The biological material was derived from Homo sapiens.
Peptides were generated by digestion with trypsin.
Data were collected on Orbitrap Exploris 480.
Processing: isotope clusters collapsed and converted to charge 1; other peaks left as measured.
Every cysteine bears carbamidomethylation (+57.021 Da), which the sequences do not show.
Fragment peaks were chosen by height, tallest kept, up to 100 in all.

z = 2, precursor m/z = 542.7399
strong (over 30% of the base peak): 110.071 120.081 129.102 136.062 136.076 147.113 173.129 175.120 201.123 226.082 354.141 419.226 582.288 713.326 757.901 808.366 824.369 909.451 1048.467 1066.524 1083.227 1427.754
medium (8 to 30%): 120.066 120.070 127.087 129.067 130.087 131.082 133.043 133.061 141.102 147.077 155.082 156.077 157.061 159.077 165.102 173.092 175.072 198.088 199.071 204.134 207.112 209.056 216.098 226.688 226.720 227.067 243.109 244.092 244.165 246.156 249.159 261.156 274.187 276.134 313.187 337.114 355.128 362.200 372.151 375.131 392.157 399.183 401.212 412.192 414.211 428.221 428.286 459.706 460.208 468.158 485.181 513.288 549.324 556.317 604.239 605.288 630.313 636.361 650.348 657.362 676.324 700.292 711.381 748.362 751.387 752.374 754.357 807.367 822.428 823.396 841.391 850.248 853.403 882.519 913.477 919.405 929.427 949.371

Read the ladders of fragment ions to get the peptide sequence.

The precursor ion (m/z 542.7399, charge 2+) has a neutral mass of 1083.465 Da.

y ladder as read from the C-terminus, with water plus a proton (19.018) as the base:
y1 147.113: +128.095 = K
y2 261.156: +114.043 = N
y3 362.200: +101.044 = T
y4 419.226: +57.026 = G
y5 582.288: +163.062 = Y
y6 713.326: +131.038 = M
y7 841.391: +128.065 = Q
Last y ion to whole peptide (MH+): 243.08 = tentatively D + Q, or E + N, or G + W, order unknown

b ions in order from the N-terminus, measured from a proton (1.007):
b2 244.092: +243.085 = tentatively D + Q, or E + N, or G + W, order unknown
b3 372.151: +128.059 = Q

These steps get as far as [243.085 Da]QMYGTNK, leaving the gaps open.

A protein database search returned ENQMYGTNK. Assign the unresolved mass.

Gap 243.085 -> EN (243.086)
Total: 1083.466 Da calculated, 1083.465 Da from the precursor.

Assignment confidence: 0.99
Explained peaks: 129.10 y1-H2O, 130.09 y1-NH3, 136.08 immonium Y, 147.11 y1, 216.10 a2, 226.08 b2-H2O, 227.07 b2-NH3, 244.09 b2, 261.16 y2, 354.14 b3-H2O, 355.13 b3-NH3, 362.20 y3, 372.15 b3, 401.21 y4-H2O, 412.19 y7-H2O++, 419.23 y4, 485.18 b4-H2O, 582.29 y5, 713.33 y6, 824.37 y7-NH3, 841.39 y7